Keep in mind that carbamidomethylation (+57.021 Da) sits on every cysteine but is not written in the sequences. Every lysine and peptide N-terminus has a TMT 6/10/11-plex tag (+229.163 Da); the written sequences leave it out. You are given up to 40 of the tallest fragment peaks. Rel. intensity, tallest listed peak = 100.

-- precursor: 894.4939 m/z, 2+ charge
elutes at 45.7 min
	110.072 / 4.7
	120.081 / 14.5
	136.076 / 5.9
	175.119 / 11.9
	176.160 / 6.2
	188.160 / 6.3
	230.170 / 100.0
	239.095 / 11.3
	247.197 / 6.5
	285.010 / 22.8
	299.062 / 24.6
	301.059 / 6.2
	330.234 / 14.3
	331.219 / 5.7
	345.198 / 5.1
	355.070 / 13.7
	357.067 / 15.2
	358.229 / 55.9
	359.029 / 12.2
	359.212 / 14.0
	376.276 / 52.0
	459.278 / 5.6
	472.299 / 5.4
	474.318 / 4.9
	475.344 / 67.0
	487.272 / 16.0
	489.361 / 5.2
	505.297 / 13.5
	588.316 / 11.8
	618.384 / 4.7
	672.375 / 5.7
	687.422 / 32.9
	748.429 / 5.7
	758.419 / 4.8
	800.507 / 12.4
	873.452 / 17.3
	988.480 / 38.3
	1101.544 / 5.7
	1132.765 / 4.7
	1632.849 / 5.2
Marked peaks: 376.276 [y1 +K], 475.344 [y2 +V], 687.422 [y4 +PD], 800.507 [y5 +I], 358.229 [b1 +Q], 487.272 [b2 +E], 588.316 [b3 +T], 758.419 [b5 +GI], 873.452 [b6 +D], 988.480 [b7 +D], 330.234 [a1], 459.278 [a2], 230.170 [tag ion]
Possible identities:
  QETGIDDIPDVK 0.99
PTMs: only the fixed ones
Elemental formula: C72[13C]8H132N16[15N]2O27
Precursor error: +0.8 ppm
Intensity explained: 63%
Cleavages seen: 9 of 11
From protein: Volume-regulated anion channel subunit LRRC8C (Lrrc8c, Q8R502)
Order not fixed by the main ion series: G4-I5, P9-D10

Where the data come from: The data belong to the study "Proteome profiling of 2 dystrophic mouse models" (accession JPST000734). The material is from Mus musculus. Experimental condition: strain: C57BL/6 background; material: tibialis anterior muscle; health: mixed: healthy and Duchenne muscular dystrophy models; multiplexed genotypes: wild type, mdx, mdx52 (3 mice each); fraction: IEF fraction 09. Enzyme: trypsin. MS instrument: Q Exactive | fragmentation: HCD.